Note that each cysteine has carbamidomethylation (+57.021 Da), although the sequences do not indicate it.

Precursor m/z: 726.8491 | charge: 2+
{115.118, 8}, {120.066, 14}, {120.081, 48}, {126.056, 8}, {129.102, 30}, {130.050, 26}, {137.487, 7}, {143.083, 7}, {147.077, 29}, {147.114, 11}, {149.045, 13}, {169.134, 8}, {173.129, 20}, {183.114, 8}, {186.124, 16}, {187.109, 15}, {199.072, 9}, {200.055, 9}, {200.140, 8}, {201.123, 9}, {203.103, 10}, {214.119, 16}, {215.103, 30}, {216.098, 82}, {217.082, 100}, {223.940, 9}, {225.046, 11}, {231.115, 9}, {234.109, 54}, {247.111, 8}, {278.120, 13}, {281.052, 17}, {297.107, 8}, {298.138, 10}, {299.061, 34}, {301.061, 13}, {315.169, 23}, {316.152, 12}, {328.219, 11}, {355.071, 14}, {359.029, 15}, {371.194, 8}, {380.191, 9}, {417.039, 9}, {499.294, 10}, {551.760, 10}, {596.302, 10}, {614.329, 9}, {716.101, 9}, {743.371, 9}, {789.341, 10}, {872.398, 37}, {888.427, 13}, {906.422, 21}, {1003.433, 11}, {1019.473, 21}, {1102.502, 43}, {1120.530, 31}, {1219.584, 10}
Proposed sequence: VDVGKDEEFTVNT
Confidence: high
Mods: none
Mass error: +3.9 ppm
Explained intensity: 59%
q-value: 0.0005
Source protein: Filamin-C isoform X1 (flncb, A0AC58J9J5)
Organism: Danio rerio
Residues whose order the peaks leave open: V1-D2, V3-G4, D6-E7
Fragment assignments: y1 at 120.066, Imm-F at 120.081, internal TV-CO at 173.129, internal TV-H2O at 183.114, internal GK at 186.124, a2 at 187.109, internal TV at 201.123, internal VN at 214.119, b2 at 215.103, y2-H2O at 216.098, y2-NH3 at 217.082, y2 at 234.109, y3-H2O at 315.169, y3-NH3 at 316.152, b4 at 371.194, b5 at 499.294, b10-H2O++ at 551.760, b6-H2O at 596.302, b7 at 743.371, b8 at 872.398, b9 at 1019.473, b10-H2O at 1102.502, b10 at 1120.530, b11 at 1219.584

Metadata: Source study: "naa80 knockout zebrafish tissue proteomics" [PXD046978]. The sample was sourced from Danio rerio. Sample details: material: gut; genotype: wild type. The proteins underwent trypsin digestion. Fragment spectra were generated by HCD and measured on Orbitrap Exploris 480.